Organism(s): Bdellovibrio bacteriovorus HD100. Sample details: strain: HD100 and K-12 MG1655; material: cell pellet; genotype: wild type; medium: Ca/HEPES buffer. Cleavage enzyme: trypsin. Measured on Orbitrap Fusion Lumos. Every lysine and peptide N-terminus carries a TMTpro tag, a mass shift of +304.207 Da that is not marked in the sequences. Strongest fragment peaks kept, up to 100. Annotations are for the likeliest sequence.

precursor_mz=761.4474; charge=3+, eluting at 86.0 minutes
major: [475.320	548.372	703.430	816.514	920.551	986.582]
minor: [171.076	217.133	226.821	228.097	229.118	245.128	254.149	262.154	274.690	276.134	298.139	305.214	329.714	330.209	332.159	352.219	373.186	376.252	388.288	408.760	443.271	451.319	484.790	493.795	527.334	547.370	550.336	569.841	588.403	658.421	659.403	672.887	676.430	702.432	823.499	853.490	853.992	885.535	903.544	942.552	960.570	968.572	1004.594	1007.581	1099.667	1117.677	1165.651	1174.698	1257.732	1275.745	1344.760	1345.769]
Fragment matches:
| m/z | ion |
|---|---|
| 451.319 | y1+ |
| 548.372 | y2+ |
| 274.690 | y2++ |
| 676.430 | y3+ |
| 823.499 | y4+ |
| 920.551 | y5+ |
| 1007.581 | y6+ |
| 1165.651 | y8+ |
| 376.252 | b1+ |
| 475.320 | b2+ |
| 588.403 | b3+ |
| 703.430 | b4+ |
| 816.514 | b5+ |
| 903.544 | b6+ |
| 1004.594 | b7+ |
| 1117.677 | b8+ |
| 1174.698 | b9+ |
| 1275.745 | b10+ |
| 658.421 | y3-H2O+ |
| 659.403 | y3-NH3+ |
| 330.209 | y3-NH3++ |
| 885.535 | b6-H2O+ |
| 986.582 | b7-H2O+ |
| 1099.667 | b8-H2O+ |
| 1257.732 | b10-H2O+ |
| 1344.760 | b11-H2O+ |
| 217.133 | internal-PF-CO |
| 229.118 | internal-ID |
| 245.128 | internal-PF |
| 276.134 | internal-FQ |
| 332.159 | internal-SPF |
| 373.186 | internal-PFQ |
| 305.214 | whole tag |
| 1345.769 | b11-H2O+ iso1 |
Best match: AVIDLSTLGTSPFQPK
Match probability: 0.99
Molecular formula: C92[13C]14H174N20[15N]4O30 | Precursor mass error: +1.1 ppm | Explained intensity: 80% | Bond coverage: 15 of 15 | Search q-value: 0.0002 | Organism: Bdellovibrio bacteriovorus | Precursor neutral mass: 2281.320 Da